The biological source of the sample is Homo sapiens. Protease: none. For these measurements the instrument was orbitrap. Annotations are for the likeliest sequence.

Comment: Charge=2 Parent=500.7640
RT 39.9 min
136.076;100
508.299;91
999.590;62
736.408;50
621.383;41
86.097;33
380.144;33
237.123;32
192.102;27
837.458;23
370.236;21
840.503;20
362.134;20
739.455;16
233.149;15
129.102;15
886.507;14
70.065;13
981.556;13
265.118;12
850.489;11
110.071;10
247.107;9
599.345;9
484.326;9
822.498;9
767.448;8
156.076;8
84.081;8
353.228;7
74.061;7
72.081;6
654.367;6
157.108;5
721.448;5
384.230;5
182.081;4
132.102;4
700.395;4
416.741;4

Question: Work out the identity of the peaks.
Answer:
136.08,immonium Y
508.30,y4
736.41,y6
621.38,y5
86.10,immonium L/I
380.14,b3
237.12,a2
837.46,y7
362.13,b3-H2O
70.07,immonium P
265.12,b2
110.07,immonium H
247.11,b2-H2O
156.08,y1
353.23,internal PVR
74.06,immonium T
72.08,immonium V

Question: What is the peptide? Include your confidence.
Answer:
1) YTDLPVRH | secure, 99%

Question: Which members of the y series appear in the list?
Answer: y1, y4, y5, y6 and y7.

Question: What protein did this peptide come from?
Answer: Activating signal cointegrator 1 complex subunit 3 (ASCC3, Q8N3C0), residues 1855 to 1862.